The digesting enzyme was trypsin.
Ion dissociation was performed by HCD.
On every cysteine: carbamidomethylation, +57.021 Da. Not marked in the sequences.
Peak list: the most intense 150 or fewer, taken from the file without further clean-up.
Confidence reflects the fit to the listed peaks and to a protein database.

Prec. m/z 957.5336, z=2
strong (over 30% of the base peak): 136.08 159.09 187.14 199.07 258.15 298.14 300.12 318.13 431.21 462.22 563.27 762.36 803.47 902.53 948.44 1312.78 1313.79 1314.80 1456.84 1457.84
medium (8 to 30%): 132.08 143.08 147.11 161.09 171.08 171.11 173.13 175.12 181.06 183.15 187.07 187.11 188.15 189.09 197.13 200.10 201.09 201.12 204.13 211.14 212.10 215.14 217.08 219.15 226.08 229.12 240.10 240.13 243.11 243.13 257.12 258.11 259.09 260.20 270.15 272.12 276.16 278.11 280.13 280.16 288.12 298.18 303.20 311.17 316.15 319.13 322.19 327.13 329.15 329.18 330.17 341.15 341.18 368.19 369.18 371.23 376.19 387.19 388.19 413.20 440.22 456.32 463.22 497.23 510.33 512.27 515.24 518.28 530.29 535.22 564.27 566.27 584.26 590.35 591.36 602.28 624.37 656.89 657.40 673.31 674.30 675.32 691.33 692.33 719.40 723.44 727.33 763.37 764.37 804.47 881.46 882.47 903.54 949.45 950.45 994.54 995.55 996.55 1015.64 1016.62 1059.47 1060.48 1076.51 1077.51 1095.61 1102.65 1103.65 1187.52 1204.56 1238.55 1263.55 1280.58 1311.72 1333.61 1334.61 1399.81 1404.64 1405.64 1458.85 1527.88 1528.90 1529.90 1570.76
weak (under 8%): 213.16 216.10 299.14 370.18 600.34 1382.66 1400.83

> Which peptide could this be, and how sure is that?
ESVAAGSPLSIVNVSSIVGK
Assignment confidence: 99%

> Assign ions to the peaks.
147.11 → y1
204.13 → y2
303.20 → y3
590.35 → y6
803.47 → y8
902.53 → y9
1102.65 → y11
1312.78 → y13
656.89 → y13 2+
1399.81 → y14
1456.84 → y15
1527.88 → y16
217.08 → b2
316.15 → b3
387.19 → b4
602.28 → b7
187.11 → y2-NH3
199.07 → b2-H2O
298.14 → b3-H2O
369.18 → b4-H2O
440.22 → b5-H2O
584.26 → b7-H2O
189.09 → a2
200.10 → internal AAG
216.10 → internal AGS
240.13 → internal SVA-H2O
258.15 → internal SVA
280.16 → internal SPL-H2O
298.18 → internal SPL
329.18 → internal SVAA
510.33 → internal PLSIV
624.37 → internal PLSIVN
299.14 → b3-H2O isotope
370.18 → b4-H2O isotope
591.36 → y6 isotope
657.40 → y13 2+ isotope
804.47 → y8 isotope
903.54 → y9 isotope
1103.65 → y11 isotope
1313.79 → y13 isotope
1314.80 → y13 2nd isotope
1400.83 → y14 isotope
1457.84 → y15 isotope
1458.85 → y15 2nd isotope
Probable co-eluting peptide: TSELVYNQESEWAEQQWAQTGEEK, 3+, precursor 957.43. Ions: y2 276.16, b3 318.13, b4 431.21, y4 462.22, y5 563.27, y6 691.33, y7 762.36, y8 948.44, y9 1076.51, y10 1204.56, y11 1333.61, y12 1404.64